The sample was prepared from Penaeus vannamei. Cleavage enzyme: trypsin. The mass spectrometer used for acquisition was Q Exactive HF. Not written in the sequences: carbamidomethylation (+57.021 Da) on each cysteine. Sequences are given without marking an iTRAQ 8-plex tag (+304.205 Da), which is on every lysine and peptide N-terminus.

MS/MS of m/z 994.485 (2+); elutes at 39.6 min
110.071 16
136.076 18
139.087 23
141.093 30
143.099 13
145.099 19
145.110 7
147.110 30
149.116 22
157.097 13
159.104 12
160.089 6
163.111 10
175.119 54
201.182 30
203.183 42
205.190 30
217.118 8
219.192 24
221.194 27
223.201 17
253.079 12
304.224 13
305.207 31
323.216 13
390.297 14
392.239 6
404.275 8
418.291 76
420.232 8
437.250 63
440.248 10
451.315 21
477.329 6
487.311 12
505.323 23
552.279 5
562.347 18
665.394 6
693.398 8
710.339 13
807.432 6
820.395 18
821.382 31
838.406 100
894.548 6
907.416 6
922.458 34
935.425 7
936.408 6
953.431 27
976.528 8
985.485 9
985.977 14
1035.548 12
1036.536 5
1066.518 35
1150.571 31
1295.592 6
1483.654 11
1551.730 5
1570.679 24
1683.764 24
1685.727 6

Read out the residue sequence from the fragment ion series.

From precursor m/z 994.485 and charge 2+, the neutral mass comes to 1986.955 Da.

The y-ion series, read from the C-terminus, with a start of 19.018 (water plus a proton):
y1 175.119: +156.101 = R
y3 437.250: +262.131 = a gap that may be V + Y (this step gives no order)
y4 552.279: +115.029 = D
y6 710.339: +158.060 = a gap that may be A + S, or G + T (this step gives no order)
y7 838.406: +128.067 = Q
y8 953.431: +115.025 = tentatively D
y9 1066.518: +113.087 = L/I
y11 1295.592: +229.074 = a gap that may be D + N (this step gives no order)
y13 1483.654: +188.062 = a gap that may be G + M, or S + T (this step gives no order)
y14 1570.679: +87.025 = S
Taking the last y ion from MH+ leaves 417.28 = L/I with the terminal +304.21

b ladder, starting at 1.007 for a proton, read from the N-terminus:
b1 418.291: +417.284 = L/I with the terminal +304.21
b2 505.323: +87.032 = S
b3 562.347: +57.024 = G
b4 693.398: +131.051 = M
b5 807.432: +114.034 = N
b6 922.458: +115.026 = D
b7 1035.548: +113.090 = L/I
b8 1150.571: +115.023 = tentatively D
b? 1551.730: +401.159 = a gap, not read here
Gap from the last b ion to MH+ - H2O: 418.22 = a gap, not read here

Partial sequence: LSGMNDL(115.023 Da)Q(158.060 Da)D(262.131 Da)R. Mass does not tell L from I, so L stands for either.

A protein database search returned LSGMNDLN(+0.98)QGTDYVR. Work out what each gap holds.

115.023: N(+0.98), 115.027 by calculation
158.060: GT, 158.069 by calculation
262.131: YV, 262.132 by calculation
The peptide's calculated mass is 1986.962 Da.

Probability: 99%
What each peak is: 136.076 is imm Y, 175.119 is y1, 390.297 is a1, 418.291 is b1, 437.250 is y3, 477.329 is a2, 487.311 is b2-H2O, 505.323 is b2, 552.279 is y4, 562.347 is b3, 665.394 is a4, 693.398 is b4, 710.339 is y6, 807.432 is b5, 820.395 is y7-H2O, 821.382 is y7-NH3, 838.406 is y7, 922.458 is b6, 935.425 is y8-H2O, 936.408 is y8-NH3, 953.431 is y8, 985.485 is prec-H2O++, 985.977 is prec-NH3++, 1035.548 is b7, 1066.518 is y9, 1150.571 is b8, 1295.592 is y11, 1483.654 is y13, 1551.730 is b12, 1570.679 is y14